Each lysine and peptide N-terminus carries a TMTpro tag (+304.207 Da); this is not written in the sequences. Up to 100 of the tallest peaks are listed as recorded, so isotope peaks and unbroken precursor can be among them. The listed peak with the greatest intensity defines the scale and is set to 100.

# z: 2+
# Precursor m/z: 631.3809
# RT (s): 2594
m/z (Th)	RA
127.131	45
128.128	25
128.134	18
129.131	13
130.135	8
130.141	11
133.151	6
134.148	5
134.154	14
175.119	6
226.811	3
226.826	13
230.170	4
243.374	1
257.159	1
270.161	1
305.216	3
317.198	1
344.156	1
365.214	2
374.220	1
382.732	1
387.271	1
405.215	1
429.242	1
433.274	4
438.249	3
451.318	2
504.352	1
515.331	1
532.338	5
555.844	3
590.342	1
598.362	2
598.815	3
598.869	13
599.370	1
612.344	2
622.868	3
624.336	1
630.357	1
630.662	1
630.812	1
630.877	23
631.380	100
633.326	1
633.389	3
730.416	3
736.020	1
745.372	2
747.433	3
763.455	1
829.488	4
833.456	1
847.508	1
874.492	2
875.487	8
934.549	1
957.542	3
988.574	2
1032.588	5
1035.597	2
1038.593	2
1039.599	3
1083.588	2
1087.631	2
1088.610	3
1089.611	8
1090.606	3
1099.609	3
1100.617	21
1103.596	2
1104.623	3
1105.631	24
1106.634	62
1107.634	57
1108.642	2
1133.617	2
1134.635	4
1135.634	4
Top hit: QVTNQIVR, probability 99%
Molecular formula: C48[13C]7H97N15[15N]2O16 | Calculated monoisotopic mass: 1260.7475 Da | Mass error: -0.2 ppm | Share of listed intensity explained: 49% | Bond coverage: 7 of 7 | Neutral mass: 1260.747 Da
Peak labels:
| m/z | ion |
|---|---|
| 127.13 | tag reporter |
| 128.13 | tag reporter |
| 128.13 | tag reporter |
| 129.13 | tag reporter |
| 130.14 | tag reporter |
| 130.14 | tag reporter |
| 133.15 | tag reporter |
| 134.15 | tag reporter |
| 134.15 | tag reporter |
| 175.12 | y1 |
| 257.16 | y2-17 |
| 305.22 | cleaved tag |
| 387.27 | y3 |
| 433.27 | b1 |
| 504.35 | a2 |
| 515.33 | y4 |
| 532.34 | b2 |
| 612.34 | y5-17 |
| 622.87 | parent-17^2 |
| 631.38 | parent^2 |
| 633.39 | b3 |
| 730.42 | y6 |
| 747.43 | b4 |
| 829.49 | y7 |
| 875.49 | b5 |
| 988.57 | b6 |
| 1087.63 | b7 |

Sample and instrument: The protease used was trypsin. Instrument | Orbitrap Fusion Lumos.